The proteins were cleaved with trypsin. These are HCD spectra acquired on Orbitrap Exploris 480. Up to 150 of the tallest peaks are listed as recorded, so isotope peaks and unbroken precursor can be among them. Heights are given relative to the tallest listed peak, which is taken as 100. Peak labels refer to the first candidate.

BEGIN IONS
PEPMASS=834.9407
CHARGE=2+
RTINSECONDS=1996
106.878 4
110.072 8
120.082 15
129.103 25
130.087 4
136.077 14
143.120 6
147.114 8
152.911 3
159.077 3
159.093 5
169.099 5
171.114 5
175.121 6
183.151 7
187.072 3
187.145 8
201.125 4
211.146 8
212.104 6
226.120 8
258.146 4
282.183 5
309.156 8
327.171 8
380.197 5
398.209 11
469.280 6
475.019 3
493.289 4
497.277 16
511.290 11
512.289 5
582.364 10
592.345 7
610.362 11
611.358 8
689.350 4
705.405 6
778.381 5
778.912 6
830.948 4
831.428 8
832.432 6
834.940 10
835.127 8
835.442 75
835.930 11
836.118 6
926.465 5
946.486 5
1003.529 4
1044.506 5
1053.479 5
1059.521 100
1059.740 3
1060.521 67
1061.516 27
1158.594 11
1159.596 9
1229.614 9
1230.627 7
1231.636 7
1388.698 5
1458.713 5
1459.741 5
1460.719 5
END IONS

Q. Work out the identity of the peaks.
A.
y9: 1059.521
y9 M+1: 1060.521
y9 M+2: 1061.516
internal PAGTAV: 497.277
internal PAGTA: 398.209
y10: 1158.594
b7: 610.362
b6: 511.290
a7: 582.364
p 2+: 834.940
y10 M+1: 1159.596
y11: 1229.614
internal PAG: 226.120
b2: 211.146
internal PAGT: 327.171
y7: 831.428
b7-H2O: 592.345
y11 M+1: 1230.627
a2: 183.151
y11 M+2: 1231.636
y1: 175.121
internal AV-CO: 143.120
y7 M+1: 832.432
b3: 282.183
y14: 1458.713
internal AV: 171.114
internal PA: 169.099
b6 M+1: 512.289
y15 2+: 778.381
b6-H2O: 493.289
internal GT: 159.077

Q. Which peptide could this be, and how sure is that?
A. LPAGTAVPMPMVMTPR (confidence 0.99)